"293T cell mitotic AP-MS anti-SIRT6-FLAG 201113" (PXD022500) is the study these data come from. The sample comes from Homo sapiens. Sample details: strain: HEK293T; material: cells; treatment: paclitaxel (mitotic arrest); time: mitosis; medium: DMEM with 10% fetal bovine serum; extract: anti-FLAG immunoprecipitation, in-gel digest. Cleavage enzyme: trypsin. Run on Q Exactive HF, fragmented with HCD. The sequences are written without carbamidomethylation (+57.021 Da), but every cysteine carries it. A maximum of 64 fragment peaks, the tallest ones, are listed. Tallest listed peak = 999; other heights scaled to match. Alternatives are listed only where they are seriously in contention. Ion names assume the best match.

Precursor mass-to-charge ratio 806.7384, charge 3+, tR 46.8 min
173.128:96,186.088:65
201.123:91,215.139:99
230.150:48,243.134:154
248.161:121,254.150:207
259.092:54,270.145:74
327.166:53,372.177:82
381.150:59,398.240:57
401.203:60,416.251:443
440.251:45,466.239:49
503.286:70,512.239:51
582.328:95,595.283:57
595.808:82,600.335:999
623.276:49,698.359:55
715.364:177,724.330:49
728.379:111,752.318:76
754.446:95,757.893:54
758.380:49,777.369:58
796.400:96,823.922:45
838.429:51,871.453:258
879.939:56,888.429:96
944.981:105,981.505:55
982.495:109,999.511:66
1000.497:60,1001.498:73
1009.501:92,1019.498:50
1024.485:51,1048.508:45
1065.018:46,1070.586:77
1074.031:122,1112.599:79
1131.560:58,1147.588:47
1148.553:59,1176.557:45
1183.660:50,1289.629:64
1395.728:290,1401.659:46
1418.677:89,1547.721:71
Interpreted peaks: y2 +TK at 248.16, y4 +PA at 416.25, y5 +S at 503.29, y6 +P at 600.34, y7 +D at 715.36, y9 +GV at 871.45, y10 +Q at 999.51, y11 +L at 1112.60, y13 +PW at 1395.73, y13++ at 698.36, y15++ +NH at 823.92, y16++ +E at 888.43, y17++ +I at 944.98, y18++ +E at 1009.50, y19++ +E at 1074.03, b4 at 401.20, b9++ at 512.24, y2-H2O at 230.15, y4-H2O at 398.24, y6-H2O at 582.33, y10-H2O at 981.51, y10-NH3 at 982.50, y14-H2O++ at 757.89, y14-NH3++ at 758.38, y16-NH3++ at 879.94, y18-H2O++ at 1000.50, y19-H2O++ at 1065.02, b3-H2O at 254.15, SL-CO internal at 173.13, QG internal at 186.09, SL internal at 201.12, LE-CO internal at 215.14, LE internal at 243.13, EE internal at 259.09, PAT internal at 270.15, LEE internal at 372.18, ENH internal at 381.15
First choice: ASLEEIENHPWLQGVDPSPATK [0.99]
Precursor mass error: +2.9 ppm
Matched intensity: 74%
Bonds covered: 14 of 21
Organism: Homo sapiens
Observed mass: 2417.193 Da
Order not shown by the fragments: A1-L3, N8-H9, P10-W11, G14-V15, P19-A20, T21-K22